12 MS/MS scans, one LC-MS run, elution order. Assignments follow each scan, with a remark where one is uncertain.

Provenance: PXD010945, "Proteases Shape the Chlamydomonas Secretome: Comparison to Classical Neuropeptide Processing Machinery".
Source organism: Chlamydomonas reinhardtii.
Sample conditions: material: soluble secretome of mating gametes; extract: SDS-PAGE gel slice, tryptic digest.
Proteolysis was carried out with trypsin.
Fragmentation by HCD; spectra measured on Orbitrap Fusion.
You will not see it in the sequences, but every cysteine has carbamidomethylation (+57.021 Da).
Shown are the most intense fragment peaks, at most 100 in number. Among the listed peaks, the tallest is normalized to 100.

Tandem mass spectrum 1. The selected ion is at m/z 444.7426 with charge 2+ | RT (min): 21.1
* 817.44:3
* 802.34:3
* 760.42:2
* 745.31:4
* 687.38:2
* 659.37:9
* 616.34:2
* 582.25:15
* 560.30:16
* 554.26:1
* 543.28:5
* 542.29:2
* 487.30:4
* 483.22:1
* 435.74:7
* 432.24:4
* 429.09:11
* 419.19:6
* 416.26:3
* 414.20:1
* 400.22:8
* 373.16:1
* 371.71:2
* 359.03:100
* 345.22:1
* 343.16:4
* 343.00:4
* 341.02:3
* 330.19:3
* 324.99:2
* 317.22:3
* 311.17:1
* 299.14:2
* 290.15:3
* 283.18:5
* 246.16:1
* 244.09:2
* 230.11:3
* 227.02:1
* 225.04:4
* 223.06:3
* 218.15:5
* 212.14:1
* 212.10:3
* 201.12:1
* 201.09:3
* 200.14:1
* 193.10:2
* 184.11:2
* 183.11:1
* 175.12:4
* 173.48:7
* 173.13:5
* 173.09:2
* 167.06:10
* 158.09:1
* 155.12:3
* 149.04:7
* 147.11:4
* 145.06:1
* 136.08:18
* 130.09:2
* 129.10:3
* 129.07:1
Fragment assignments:
ion	m/z
y1	147.11
y2	218.15
y3	317.22
y4	432.24
y5	560.30
y6	659.37
y6++	330.19
y7	760.42
y8	817.44
b2	129.07
b3	230.11
y1-H2O	129.10
y1-NH3	130.09
y2-H2O	200.14
y2-NH3	201.12
y5-H2O	542.29
y5-NH3	543.28
y7-H2O++	371.71
y8-H2O++	400.22
b3-H2O	212.10
b4-H2O	311.17
b6-H2O	554.26
precursor-H2O++	435.74
int(VQD)	343.16
int(QDVA)	414.20
Possible sequences:
- AGTVQDVAK, probability 99%
Precursor error: -0.7 ppm
Probably co-isolated: SGYYEDR/2 at m/z 445.19, with b2 145.06, y1 175.12, y2 290.15, y3 419.19, y4 582.25, y5 745.31, y6 802.34

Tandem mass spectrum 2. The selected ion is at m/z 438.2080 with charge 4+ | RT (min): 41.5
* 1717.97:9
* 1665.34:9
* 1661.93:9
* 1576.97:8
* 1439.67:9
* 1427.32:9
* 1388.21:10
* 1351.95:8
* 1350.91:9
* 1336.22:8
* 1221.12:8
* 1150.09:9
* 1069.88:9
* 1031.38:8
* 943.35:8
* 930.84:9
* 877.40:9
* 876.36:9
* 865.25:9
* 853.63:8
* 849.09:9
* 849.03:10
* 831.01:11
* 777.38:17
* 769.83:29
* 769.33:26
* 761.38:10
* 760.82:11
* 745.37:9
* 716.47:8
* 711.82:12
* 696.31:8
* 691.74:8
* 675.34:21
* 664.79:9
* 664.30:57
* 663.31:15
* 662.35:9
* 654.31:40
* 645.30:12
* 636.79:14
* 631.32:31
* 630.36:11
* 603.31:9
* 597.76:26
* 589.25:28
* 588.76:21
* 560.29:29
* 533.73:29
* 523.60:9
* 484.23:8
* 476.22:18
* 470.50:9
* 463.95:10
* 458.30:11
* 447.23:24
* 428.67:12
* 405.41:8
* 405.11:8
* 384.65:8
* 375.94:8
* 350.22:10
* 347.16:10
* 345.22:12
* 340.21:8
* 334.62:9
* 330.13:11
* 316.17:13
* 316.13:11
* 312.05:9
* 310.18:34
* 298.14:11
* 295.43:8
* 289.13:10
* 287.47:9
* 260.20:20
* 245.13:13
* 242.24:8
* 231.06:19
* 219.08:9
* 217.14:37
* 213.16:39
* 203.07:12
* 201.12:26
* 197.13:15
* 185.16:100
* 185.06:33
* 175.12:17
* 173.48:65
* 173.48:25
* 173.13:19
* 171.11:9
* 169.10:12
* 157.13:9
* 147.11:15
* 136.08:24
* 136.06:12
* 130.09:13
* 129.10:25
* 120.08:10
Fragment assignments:
ion	m/z
y1	147.11
y2	310.18
y3	447.23
y5	663.31
y7++	476.22
y8++	533.73
y9++	597.76
y10++	654.31
y11++	711.82
y12++	769.33
b2	213.16
y1-H2O	129.10
y1-NH3	130.09
y5-H2O	645.30
y9-H2O++	588.76
y9-NH3++	589.25
y12-NH3++	760.82
a2	185.16
int(VDD)	330.13
Y immonium	136.08
y12++ isotope	769.83
Possible sequences:
- LVDDLQDCKTDHYK, probability 99%
Precursor error: -0.6 ppm

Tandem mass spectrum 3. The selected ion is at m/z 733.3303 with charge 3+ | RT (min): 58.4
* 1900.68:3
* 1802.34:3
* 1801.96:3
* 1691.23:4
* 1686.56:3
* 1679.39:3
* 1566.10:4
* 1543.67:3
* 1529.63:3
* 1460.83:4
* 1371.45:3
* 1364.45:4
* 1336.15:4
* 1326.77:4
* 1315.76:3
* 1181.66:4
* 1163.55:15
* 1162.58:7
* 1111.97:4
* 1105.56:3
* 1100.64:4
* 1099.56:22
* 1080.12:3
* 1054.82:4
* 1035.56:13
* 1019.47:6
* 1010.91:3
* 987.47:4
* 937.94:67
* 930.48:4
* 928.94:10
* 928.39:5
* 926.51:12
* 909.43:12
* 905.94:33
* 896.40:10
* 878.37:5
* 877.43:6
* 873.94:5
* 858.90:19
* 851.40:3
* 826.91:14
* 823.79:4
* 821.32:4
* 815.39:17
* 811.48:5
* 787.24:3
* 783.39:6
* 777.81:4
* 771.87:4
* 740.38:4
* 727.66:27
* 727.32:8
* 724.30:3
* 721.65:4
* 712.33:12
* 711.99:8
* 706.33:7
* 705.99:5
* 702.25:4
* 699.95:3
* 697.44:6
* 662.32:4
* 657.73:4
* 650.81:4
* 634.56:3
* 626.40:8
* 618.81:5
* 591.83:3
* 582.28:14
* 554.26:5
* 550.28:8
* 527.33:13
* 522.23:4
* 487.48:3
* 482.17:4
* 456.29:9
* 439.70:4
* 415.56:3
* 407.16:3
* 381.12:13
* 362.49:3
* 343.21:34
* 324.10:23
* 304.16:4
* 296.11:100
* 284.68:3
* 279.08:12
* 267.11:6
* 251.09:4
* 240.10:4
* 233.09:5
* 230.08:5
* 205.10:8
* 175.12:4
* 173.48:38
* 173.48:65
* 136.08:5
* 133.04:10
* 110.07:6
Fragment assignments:
ion	m/z
y1	175.12
y2	304.16
y4	522.23
y7	896.40
y10	1163.55
y10++	582.28
y11++	650.81
y13++	771.87
y14++	815.39
y15++	858.90
y16++	909.43
y17++	937.94
y18++	1019.47
b2	324.10
b3	381.12
b4	482.17
y7-H2O++	439.70
y10-CH4SO	1099.56
y10-CH4SO++	550.28
y11-CH4SO++	618.81
y12-H2O++	706.33
y14-CH4SO++	783.39
y15-CH4SO++	826.91
y16-CH4SO++	877.43
y17-CH4SO++	905.94
y17-H2O++	928.94
y18-CH4SO++	987.47
a1	133.04
a2	296.11
precursor-CH4SO+++	711.99
precursor-H2O+++	727.32
precursor-NH3+++	727.66
int(EH)	267.11
H immonium	110.07
Y immonium	136.08
precursor-CH4SO+++ isotope	712.33
Possible sequences:
- CYGTSSLEHPAVQM(ox)VAM(ox)ER, probability 99%
Precursor error: +4.0 ppm

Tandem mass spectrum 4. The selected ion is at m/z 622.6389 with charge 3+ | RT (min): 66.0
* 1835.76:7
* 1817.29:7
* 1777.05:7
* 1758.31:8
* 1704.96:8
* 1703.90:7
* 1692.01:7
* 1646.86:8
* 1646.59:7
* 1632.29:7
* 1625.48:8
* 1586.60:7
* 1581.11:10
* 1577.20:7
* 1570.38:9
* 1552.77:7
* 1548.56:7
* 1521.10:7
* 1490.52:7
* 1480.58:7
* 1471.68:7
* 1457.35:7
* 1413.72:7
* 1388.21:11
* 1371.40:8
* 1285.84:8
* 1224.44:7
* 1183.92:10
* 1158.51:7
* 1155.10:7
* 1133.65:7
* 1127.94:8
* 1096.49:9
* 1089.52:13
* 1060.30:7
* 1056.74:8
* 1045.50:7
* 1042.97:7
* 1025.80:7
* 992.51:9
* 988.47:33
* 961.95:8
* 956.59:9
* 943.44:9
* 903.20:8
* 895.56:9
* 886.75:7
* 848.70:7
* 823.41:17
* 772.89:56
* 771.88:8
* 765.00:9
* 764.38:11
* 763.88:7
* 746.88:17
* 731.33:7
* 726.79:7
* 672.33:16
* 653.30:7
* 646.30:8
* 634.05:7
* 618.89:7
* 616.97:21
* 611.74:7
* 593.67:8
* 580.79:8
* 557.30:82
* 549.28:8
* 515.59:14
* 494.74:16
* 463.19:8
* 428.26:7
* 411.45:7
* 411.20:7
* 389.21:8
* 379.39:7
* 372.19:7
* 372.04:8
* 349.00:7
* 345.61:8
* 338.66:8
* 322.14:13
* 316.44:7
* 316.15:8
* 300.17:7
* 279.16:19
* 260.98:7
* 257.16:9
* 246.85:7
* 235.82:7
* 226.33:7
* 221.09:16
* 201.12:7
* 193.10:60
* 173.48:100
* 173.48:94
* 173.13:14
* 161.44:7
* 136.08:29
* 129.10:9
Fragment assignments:
ion	m/z
y3	389.21
y5	557.30
y5++	279.16
y6	672.33
y13++	772.89
y13+++	515.59
y14++	823.41
y14+++	549.28
b2	221.09
b3	322.14
y1-H2O	129.10
y2-H2O	257.16
y3-NH3	372.19
y13-H2O++	763.88
y13-NH3++	764.38
b11-H2O++	646.30
a2	193.10
int(PANQ)	411.20
Y immonium	136.08
Possible sequences:
- GYTPFREETLDPANQK, probability 90%
Precursor error: -0.4 ppm

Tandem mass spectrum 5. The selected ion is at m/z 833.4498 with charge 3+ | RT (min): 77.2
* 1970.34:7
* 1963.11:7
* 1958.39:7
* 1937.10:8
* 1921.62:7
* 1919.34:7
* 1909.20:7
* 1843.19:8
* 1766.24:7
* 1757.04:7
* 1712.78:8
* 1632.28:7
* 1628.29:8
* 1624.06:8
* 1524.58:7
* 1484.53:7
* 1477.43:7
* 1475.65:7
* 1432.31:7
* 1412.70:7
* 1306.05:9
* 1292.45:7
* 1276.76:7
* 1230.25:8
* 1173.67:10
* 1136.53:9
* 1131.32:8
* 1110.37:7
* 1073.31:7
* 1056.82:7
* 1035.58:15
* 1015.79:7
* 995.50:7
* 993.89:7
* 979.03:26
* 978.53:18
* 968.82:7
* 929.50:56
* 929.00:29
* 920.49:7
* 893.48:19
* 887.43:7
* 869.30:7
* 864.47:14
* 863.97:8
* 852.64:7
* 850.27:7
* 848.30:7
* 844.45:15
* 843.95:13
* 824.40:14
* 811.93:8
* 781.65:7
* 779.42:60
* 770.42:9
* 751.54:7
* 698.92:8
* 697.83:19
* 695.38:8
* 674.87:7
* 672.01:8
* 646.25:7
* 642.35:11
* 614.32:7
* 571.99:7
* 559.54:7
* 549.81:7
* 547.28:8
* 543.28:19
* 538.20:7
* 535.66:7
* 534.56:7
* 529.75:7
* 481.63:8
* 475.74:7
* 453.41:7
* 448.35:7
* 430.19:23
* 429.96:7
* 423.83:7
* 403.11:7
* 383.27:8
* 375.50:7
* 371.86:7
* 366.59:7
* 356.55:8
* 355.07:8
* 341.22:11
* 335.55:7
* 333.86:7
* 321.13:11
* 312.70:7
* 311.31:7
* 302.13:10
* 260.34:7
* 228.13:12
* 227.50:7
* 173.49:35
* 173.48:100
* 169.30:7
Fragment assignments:
ion	m/z
y9	864.47
y12	1173.67
y14++	695.38
y16++	779.42
y17++	843.95
y18++	893.48
y19++	929.00
y20++	978.53
b3	302.13
b4	430.19
b5	543.28
b6	642.35
y16-H2O++	770.42
y19-NH3++	920.49
int(VQL)	341.22
int(LVAV)	383.27
y17++ isotope	844.45
y19++ isotope	929.50
y20++ isotope	979.03
Possible sequences:
- SDVQLVAVEPAESPVLSGGKPGPHK, probability 90%
Precursor error: +4.0 ppm

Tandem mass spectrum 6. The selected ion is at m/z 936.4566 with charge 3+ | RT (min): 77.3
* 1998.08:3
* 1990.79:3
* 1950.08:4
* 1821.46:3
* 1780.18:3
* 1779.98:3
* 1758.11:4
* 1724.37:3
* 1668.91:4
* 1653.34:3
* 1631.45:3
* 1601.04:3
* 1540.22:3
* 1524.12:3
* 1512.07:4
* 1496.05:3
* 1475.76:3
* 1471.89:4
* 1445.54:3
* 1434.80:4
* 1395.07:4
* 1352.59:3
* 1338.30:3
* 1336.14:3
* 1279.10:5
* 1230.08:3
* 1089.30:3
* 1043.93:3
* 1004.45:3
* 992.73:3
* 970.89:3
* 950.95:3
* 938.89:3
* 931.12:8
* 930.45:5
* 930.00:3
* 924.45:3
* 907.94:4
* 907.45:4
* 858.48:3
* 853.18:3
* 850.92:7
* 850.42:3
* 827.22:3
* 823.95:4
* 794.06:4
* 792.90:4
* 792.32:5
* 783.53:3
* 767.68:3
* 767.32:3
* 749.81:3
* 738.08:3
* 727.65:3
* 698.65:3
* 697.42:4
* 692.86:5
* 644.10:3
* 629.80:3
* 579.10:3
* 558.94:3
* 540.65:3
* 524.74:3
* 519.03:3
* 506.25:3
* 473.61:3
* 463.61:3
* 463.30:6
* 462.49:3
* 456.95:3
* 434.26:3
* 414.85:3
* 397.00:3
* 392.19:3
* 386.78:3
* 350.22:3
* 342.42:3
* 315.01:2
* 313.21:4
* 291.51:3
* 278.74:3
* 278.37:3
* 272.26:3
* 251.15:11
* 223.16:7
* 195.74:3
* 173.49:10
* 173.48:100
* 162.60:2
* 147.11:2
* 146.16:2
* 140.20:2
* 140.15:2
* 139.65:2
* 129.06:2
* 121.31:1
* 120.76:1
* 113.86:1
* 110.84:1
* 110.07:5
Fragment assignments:
ion	m/z
y1	147.11
y9	907.45
y13	1352.59
y25++	1279.10
b2	251.15
b3	350.22
b4	463.30
b6	697.42
b8++	434.26
b13++	692.86
b15++	792.90
b16++	850.42
b18++	950.95
a2	223.16
precursor-H2O+++	930.45
H immonium	110.07
Possible sequences:
- HLVIPHLGASTEEAEDNSAAM(ox)AAETVK, probability 90%
Precursor error: +1.3 ppm

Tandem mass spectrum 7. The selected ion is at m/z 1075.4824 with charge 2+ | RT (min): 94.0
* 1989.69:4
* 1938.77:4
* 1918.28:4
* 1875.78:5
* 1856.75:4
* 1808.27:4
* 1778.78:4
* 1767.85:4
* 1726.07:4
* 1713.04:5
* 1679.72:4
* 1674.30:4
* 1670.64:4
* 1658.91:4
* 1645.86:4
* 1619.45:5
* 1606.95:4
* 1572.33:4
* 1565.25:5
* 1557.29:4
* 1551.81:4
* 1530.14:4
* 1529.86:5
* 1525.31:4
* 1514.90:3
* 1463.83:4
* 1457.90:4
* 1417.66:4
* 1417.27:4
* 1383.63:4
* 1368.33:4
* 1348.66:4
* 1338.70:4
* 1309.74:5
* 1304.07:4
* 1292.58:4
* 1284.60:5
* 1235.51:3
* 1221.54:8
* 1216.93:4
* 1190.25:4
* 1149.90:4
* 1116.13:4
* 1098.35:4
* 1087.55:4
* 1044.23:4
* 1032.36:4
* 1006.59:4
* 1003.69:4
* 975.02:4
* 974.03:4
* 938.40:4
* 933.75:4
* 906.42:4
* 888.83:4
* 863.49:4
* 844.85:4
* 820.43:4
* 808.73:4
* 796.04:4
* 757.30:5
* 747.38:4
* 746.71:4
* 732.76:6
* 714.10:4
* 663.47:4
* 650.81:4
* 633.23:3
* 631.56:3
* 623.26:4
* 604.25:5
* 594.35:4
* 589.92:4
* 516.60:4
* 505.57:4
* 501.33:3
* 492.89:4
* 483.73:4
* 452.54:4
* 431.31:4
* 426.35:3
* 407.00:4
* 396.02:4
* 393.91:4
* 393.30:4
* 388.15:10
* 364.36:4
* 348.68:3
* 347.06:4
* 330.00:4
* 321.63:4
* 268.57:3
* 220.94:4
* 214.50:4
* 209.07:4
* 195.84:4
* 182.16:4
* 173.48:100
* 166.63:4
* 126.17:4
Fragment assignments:
ion	m/z
y7	747.38
y11	1221.54
y12	1292.58
b4	388.15
Possible sequences:
- DTNGIVEEASEEELMDAAAR, probability 60%
- none of these, probability 40%

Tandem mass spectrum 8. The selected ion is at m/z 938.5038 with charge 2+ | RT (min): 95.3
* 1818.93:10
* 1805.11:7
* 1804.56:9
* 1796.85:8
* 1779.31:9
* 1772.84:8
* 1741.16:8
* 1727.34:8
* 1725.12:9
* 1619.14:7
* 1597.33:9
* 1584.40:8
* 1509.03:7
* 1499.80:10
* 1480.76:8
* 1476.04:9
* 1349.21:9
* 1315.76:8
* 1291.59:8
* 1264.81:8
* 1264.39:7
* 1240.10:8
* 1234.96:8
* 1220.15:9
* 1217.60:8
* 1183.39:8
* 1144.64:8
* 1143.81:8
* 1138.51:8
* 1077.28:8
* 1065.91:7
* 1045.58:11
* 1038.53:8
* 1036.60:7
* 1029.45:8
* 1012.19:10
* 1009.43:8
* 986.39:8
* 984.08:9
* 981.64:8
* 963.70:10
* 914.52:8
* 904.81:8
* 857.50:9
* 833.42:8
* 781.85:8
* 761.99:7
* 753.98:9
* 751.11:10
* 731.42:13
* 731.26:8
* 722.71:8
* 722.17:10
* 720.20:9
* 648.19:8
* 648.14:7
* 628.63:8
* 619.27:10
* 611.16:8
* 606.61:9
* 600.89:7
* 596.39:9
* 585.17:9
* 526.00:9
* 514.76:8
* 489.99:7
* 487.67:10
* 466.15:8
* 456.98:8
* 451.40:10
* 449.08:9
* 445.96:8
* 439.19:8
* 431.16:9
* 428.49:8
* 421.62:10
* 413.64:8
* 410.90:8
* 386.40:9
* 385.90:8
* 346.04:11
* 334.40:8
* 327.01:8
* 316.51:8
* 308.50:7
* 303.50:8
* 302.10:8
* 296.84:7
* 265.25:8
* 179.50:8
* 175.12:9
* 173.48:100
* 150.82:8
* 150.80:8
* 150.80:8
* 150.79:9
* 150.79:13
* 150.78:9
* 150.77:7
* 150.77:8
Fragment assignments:
ion	m/z
y1	175.12
y5	596.39
y7	857.50
y9	1045.58
y10	1144.64
y13++	731.42
b6	619.27
Possible sequences:
- LGEDFGIVSTFNPKPVR, probability 90%
Precursor error: +2.1 ppm

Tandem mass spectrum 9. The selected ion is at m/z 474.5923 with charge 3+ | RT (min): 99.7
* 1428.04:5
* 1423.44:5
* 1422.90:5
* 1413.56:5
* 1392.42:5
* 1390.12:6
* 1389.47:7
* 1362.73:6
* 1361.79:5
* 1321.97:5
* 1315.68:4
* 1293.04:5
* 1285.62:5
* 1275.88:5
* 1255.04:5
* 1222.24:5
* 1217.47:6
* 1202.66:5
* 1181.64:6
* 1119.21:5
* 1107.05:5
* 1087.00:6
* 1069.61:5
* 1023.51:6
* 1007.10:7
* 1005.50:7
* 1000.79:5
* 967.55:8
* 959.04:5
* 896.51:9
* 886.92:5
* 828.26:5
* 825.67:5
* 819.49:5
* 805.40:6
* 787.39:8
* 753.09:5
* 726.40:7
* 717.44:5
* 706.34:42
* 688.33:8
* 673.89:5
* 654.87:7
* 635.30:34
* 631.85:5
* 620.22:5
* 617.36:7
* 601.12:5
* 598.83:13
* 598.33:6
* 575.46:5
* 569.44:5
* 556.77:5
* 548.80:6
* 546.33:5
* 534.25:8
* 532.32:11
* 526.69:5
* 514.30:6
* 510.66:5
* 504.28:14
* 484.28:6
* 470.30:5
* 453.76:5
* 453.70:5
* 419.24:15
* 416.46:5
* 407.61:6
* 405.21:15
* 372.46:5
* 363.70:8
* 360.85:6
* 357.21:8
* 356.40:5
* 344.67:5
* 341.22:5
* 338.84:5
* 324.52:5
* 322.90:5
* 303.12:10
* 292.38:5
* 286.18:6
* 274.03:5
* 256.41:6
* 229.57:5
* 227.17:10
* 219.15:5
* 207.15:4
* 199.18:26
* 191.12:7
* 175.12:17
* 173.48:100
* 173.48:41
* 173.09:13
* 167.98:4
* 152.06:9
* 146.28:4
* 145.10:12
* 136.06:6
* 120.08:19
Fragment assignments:
ion	m/z
y1	175.12
y3	405.21
y4	534.25
y5	635.30
y6	706.34
y7	805.40
y9	1023.51
b2	173.09
b3	286.18
b5	470.30
b6	617.36
y6-H2O	688.33
y6-H2O++	344.67
y7-H2O	787.39
y9-H2O	1005.50
a2	145.10
F immonium	120.08
Possible sequences:
- TALIAFVATETER, probability 99%
Precursor error: -0.8 ppm
Probably co-isolated: LLVEAGLGHLPFR/3 at m/z 474.61, with b2 227.17, y3 419.24, y4 532.32, y6 726.40, y8 896.51, y9 967.55

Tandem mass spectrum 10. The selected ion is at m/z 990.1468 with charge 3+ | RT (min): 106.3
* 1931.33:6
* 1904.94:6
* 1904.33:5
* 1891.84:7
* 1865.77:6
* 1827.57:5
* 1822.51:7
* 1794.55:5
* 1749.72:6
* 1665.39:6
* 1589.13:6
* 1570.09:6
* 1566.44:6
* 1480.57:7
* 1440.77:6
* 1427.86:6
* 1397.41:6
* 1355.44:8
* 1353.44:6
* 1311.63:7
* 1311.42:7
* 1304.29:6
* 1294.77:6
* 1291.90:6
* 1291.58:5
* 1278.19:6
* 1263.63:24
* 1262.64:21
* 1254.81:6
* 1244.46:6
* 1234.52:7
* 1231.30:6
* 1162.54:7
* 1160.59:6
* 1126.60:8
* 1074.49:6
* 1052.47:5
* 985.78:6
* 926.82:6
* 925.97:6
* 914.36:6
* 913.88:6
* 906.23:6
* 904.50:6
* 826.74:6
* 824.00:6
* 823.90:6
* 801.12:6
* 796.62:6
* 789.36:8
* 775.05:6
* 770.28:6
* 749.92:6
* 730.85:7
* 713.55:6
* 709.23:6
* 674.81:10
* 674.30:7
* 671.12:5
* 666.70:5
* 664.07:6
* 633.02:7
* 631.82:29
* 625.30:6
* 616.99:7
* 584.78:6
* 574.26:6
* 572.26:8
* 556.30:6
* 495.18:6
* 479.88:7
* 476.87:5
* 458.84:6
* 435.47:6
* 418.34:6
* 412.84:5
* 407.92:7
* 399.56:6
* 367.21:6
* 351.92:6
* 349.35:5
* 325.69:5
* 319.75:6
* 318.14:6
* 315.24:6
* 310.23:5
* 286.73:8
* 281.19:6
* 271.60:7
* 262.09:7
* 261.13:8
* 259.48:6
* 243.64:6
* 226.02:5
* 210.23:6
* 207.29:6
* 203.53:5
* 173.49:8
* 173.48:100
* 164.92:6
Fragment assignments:
ion	m/z
y12	1262.64
y12++	631.82
b2	262.09
b8	789.36
b11	1074.49
b12	1234.52
y12 isotope	1263.63
Possible sequences:
- NM(ox)ISGAAQADVCLLM(ox)VPADGNFTTAIQK, probability 60%
- none of these, probability 40%

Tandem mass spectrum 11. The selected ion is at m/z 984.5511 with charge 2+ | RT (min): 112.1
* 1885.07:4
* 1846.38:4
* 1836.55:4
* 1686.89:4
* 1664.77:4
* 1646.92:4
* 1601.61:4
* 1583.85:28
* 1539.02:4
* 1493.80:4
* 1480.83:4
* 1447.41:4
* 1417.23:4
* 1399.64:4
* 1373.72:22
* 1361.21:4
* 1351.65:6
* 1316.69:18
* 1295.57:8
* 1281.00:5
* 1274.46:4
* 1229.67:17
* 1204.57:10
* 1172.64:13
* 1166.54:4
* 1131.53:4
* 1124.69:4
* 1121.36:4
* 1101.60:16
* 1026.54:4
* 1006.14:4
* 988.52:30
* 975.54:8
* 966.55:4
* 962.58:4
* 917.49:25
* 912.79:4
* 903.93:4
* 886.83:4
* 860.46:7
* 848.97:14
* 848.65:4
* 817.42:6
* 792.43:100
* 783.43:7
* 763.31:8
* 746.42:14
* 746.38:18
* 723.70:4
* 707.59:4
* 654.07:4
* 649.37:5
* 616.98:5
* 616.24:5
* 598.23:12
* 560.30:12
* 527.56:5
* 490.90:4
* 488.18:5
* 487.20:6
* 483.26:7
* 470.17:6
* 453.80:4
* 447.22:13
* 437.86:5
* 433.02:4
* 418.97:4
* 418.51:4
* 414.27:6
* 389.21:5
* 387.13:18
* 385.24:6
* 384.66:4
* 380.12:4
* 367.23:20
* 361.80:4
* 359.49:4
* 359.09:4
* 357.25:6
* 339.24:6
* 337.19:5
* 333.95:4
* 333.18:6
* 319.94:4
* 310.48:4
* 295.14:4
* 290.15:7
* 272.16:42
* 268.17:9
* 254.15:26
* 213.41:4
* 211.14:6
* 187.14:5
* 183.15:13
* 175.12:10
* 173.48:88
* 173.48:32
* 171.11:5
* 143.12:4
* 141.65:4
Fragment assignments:
ion	m/z
y1	175.12
y2	290.15
y3	389.21
y5	649.37
y6	746.42
y7	860.46
y8	917.49
y9	988.52
y10	1101.60
y11	1172.64
y12	1229.67
y13	1316.69
y14	1373.72
y16	1583.85
y16++	792.43
y17++	848.97
b2	171.11
b3	272.16
b4	385.24
y16-H2O++	783.43
b3-H2O	254.15
b4-H2O	367.23
a2	143.12
a4	357.25
precursor-H2O++	975.54
int(LP-CO)	183.15
int(LP)	211.14
int(PLG)	268.17
int(PLGSGA)	483.26
Possible sequences:
- VATLPLGSGALAGNPFLVDR, probability 99%
Precursor error: +1.8 ppm

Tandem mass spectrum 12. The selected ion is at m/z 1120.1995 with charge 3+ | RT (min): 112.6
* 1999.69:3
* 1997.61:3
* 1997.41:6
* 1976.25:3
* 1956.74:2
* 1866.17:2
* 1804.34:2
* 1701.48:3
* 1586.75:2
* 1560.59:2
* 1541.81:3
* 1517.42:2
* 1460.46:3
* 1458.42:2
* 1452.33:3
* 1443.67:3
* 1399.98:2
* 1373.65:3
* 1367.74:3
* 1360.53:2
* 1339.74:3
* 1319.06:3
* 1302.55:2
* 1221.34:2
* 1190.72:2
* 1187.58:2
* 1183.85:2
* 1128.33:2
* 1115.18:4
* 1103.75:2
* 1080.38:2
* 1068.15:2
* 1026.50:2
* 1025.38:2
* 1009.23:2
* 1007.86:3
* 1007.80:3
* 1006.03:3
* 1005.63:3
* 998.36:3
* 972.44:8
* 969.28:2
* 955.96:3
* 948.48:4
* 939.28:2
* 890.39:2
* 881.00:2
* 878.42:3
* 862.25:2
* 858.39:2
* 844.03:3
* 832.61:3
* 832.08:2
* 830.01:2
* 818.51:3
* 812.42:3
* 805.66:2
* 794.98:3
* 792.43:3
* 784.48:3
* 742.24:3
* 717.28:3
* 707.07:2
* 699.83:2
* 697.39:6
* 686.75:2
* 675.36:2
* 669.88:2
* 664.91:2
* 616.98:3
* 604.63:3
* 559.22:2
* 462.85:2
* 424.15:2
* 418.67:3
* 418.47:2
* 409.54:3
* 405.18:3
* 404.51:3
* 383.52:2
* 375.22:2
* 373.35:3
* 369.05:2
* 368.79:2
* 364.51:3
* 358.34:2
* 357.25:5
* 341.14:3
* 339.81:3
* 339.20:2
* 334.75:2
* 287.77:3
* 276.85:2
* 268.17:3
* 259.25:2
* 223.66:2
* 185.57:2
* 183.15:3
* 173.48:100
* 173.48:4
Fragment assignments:
ion	m/z
y3	357.25
y6	697.39
y7	812.42
y8	972.44
y13	1443.67
b3	405.18
Possible sequences:
- EFQPTM(ox)EQQVETPLGAIADATICDPDQPIK, probability 60%
- none of these, probability 40%